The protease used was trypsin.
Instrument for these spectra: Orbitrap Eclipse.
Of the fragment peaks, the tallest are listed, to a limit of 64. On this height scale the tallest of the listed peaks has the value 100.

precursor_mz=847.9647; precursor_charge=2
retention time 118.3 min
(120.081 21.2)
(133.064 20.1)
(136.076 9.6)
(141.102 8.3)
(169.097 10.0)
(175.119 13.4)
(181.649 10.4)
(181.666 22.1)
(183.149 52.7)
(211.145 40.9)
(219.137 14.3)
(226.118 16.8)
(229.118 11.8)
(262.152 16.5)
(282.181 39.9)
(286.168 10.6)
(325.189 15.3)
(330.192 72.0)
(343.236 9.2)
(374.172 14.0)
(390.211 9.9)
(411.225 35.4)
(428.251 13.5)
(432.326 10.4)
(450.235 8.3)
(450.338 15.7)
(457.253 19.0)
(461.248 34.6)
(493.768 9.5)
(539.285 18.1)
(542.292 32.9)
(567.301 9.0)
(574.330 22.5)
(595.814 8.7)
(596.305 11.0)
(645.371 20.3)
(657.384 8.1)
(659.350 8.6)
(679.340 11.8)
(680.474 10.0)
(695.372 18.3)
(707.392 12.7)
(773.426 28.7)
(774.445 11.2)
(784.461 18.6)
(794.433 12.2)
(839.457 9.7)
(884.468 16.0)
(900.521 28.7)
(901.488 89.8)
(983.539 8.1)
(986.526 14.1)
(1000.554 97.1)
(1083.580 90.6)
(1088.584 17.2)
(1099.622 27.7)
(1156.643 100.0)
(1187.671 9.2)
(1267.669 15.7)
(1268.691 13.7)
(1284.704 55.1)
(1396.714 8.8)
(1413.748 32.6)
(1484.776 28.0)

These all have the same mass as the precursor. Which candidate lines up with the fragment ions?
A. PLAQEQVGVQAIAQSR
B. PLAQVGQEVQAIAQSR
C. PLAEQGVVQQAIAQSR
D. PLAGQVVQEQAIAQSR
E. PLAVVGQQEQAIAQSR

Candidate C. Ion matches (b and y): 13 for A, 11 for B, 20 for C, 11 for D and 11 for E.

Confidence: almost certain
Annotation:
| m/z | ion |
|---|---|
| 175.119 | y1+ |
| 183.149 | a2+ |
| 211.145 | b2+ |
| 262.152 | y2+ |
| 282.181 | b3+ |
| 390.211 | y3+ |
| 411.225 | b4+ |
| 461.248 | y4+ |
| 539.285 | b5+ |
| 574.330 | y5+ |
| 596.305 | b6+ |
| 645.371 | y6+ |
| 695.372 | b7+ |
| 773.426 | y7+ |
| 839.457 | precursor-NH3++ |
| 884.468 | y8-NH3+ |
| 901.488 | y8+ |
| 983.539 | y9-NH3+ |
| 1000.554 | y9+ |
| 1099.622 | y10+ |
| 1156.643 | y11+ |
| 1267.669 | y12-NH3+ |
| 1284.704 | y12+ |
| 1396.714 | y13-NH3+ |
| 1413.748 | y13+ |
| 1484.776 | y14+ |